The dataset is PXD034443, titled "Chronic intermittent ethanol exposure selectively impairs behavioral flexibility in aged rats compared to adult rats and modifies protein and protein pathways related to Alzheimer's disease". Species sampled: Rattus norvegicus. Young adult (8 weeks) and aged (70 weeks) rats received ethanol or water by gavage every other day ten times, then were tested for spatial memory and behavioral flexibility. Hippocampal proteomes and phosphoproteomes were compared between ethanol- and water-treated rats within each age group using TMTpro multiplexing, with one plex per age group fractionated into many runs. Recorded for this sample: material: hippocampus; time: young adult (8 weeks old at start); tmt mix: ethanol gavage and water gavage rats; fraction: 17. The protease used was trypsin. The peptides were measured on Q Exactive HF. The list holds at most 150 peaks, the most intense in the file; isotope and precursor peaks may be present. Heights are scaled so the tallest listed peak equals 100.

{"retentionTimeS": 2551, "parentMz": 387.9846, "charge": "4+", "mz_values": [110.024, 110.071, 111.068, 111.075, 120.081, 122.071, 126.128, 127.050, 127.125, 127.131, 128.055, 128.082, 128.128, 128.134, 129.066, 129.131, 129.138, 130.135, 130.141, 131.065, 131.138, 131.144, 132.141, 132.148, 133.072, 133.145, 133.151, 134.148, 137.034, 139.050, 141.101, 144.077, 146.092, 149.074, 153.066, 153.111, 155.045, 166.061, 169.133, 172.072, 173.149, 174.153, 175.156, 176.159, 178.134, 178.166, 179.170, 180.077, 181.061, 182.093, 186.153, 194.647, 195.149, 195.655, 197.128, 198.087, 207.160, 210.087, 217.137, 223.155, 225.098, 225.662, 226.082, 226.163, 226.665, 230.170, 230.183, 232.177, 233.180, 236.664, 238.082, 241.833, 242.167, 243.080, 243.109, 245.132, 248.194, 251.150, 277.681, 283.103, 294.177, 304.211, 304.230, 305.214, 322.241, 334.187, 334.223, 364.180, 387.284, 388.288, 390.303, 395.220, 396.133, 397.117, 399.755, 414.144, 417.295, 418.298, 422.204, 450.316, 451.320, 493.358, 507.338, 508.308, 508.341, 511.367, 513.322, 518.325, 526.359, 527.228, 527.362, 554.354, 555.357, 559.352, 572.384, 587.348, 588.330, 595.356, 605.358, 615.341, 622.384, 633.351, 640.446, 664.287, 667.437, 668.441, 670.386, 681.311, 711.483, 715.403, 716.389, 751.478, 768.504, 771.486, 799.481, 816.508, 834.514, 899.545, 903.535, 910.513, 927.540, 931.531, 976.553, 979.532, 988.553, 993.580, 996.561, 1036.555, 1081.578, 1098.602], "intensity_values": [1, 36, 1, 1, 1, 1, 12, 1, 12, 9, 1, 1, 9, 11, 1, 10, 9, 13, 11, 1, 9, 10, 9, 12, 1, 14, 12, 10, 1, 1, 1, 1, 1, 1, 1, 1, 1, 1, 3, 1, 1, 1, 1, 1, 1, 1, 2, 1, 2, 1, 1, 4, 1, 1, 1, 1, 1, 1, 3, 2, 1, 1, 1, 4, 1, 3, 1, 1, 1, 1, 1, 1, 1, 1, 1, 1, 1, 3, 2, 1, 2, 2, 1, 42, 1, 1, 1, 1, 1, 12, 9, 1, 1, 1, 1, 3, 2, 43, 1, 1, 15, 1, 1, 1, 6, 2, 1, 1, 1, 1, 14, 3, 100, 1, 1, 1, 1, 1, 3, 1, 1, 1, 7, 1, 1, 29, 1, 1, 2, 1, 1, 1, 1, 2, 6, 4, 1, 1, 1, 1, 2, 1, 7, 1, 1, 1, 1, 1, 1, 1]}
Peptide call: [TMTpro]-IHLMQNGK[TMTpro] - near certain
Modified residues: a TMTpro tag on the N-terminus and a TMTpro tag on K8
Formula: C56[13C]14H119N15[15N]4O17S
Precursor error: -0.7 ppm
Explained intensity: 83%
Cleavages seen: 7 of 7
Order not fixed by the main ion series: none
Peak labels:
y1 451.320
y1^2+ 226.163
y2 508.341
y3 622.384
b1 418.298
b2 555.357
b3 668.441
b4 799.481
b5 927.540
b7 1098.602
y3-17 605.358
b5-17 910.513
b7-17 1081.578
a1 390.303
a2 527.362
a3 640.446
a4 771.486
a5 899.545
int(NG-28) 144.077
int(NG) 172.072
int(LM-28) 217.137
int(HL-28) 223.155
int(QN) 243.109
int(LM) 245.132
int(HL) 251.150
Imm-H 110.071
intact tag 305.214
reporter 126.128
reporter 127.125
reporter 127.131
reporter 128.128
reporter 128.134
reporter 129.131
reporter 129.138
reporter 130.135
reporter 130.141
reporter 131.138
reporter 131.144
reporter 132.141
reporter 132.148
reporter 133.145
reporter 133.151
reporter 134.148
Imm-H 13C 111.075
y1^2+ 13C 226.665